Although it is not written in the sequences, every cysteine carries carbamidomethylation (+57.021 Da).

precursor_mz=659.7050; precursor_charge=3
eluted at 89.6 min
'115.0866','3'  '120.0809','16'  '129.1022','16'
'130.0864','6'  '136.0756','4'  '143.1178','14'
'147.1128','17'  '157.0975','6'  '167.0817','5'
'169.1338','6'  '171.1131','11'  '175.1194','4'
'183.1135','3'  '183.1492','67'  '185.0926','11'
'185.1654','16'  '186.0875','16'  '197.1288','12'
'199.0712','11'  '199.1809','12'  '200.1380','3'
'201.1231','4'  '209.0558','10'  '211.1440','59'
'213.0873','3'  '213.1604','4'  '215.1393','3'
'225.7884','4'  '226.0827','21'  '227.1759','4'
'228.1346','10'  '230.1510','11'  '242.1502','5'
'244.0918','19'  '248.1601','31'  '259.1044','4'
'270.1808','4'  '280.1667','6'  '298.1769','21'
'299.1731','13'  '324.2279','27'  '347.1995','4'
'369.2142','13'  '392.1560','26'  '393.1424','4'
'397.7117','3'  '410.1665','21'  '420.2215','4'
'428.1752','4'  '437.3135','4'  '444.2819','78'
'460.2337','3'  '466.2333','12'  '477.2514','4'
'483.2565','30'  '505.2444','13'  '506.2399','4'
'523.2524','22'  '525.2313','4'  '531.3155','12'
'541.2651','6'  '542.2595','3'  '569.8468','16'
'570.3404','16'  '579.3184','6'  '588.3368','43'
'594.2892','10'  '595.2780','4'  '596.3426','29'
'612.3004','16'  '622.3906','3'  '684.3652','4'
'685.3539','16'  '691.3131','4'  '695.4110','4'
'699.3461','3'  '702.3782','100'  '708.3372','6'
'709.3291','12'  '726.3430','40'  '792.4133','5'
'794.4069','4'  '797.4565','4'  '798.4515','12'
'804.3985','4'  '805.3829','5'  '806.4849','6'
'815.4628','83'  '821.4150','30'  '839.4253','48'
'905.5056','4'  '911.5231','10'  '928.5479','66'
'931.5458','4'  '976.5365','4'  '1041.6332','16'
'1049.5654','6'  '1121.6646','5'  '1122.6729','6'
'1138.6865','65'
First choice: ENPSIANIPILLNGSPVTK, probability 99%
PTMs: none
Theoretical neutral mass: 1976.0942 Da
Cleavages seen: 15 of 18
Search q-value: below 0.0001
Protein match: Wound-induced proteinase inhibitor 1 (LOC101247557, A0A3Q7I868)
Position in protein: 69-87
Species: Solanum lycopersicum
Peak assignments: y1-H2O 129.1022, y1-NH3 130.0864, y1 147.1128, internal PS-CO 157.0975, internal PS-H2O 167.0817, internal PV-CO 169.1338, internal SI-H2O 183.1135, internal IP-CO 183.1492, internal PS 185.0926, internal AN 186.0875, internal PV 197.1288, internal IL-CO 199.1809, internal NI-CO 200.1380, internal SI 201.1231, internal IP 211.1440, b2-H2O 226.0827, internal IL 227.1759, internal NI 228.1346, y2-H2O 230.1510, b2 244.0918, y2 248.1601, internal NGS 259.1044, internal PSI-H2O 280.1667, internal PSI 298.1769, internal IAN 299.1731, internal IPI 324.2279, internal PSIA 369.2142, b4-H2O 410.1665, b4 428.1752, internal IPIL 437.3135, y4 444.2819, internal PSIAN 483.2565, b5-H2O 523.2524, y5 531.3155, b5 541.2651, y11^2+ 569.8468, y6 588.3368, b6-H2O 594.2892, b6-NH3 595.2780, internal PSIANI 596.3426, b6 612.3004, y7-H2O 684.3652, y7-NH3 685.3539, y7 702.3782, b7-H2O 708.3372, b7 726.3430, y8-H2O 797.4565, y8 815.4628, b8-H2O 821.4150, b8 839.4253, y9-NH3 911.5231, y9 928.5479, y10 1041.6332, b10 1049.5654, y11-NH3 1121.6646, y11-NH3 iso1 1122.6729, y11 1138.6865

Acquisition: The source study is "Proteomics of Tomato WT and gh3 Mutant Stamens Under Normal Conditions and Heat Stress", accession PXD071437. Sample origin: Solanum lycopersicum. The sample: strain: Micro-Tom; material: stamens from 10 mm floral buds. The peptides result from digestion with trypsin. The instrument in this experiment was Q Exactive.